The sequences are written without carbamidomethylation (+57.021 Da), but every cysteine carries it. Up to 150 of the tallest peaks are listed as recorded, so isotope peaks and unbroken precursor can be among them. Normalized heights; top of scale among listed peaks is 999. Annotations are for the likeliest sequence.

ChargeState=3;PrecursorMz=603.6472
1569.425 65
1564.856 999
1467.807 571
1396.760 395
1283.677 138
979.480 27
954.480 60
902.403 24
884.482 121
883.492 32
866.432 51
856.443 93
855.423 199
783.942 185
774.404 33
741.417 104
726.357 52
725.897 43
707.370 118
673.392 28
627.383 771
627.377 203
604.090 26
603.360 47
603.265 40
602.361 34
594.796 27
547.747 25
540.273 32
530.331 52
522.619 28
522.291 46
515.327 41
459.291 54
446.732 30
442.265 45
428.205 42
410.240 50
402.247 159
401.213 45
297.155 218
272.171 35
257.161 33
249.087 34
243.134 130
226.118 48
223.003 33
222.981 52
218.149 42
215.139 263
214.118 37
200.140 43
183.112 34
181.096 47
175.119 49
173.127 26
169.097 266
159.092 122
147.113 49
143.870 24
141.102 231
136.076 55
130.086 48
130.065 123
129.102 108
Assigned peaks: 129.10 (y1-H2O), 130.09 (y1-NH3), 141.10 (a2), 147.11 (y1), 159.09 (Imm-W), 169.10 (b2), 200.14 (y2-H2O), 218.15 (y2), 297.16 (b3), 410.24 (internal PAQL), 428.21 (b7++), 442.27 (y4-NH3), 459.29 (y4), 530.33 (y5), 540.27 (b5), 627.38 (y6), 726.36 (b6), 741.42 (y7)
Likeliest peptide: APQKDWEVNNPAQLAK
P(correct): 99%
Modifications: none
Molecular formula: C80H125N23O25
Theoretical neutral mass: 1807.9217 Da
Explained intensity: 32%
Cleavages seen: 11 of 15
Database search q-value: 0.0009
Protein's organism: Verticillium dahliae
Order not shown by the fragments: A1-P2, K4-D5, V8-N9, Q13-L14

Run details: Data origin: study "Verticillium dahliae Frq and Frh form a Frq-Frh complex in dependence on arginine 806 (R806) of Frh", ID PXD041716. Species of origin: Verticillium dahliae JR2. Proteins were digested with trypsin. Instrument used: Q Exactive HF. Fragment m/z values are singly charged equivalents where a charge could be assigned, and as recorded otherwise.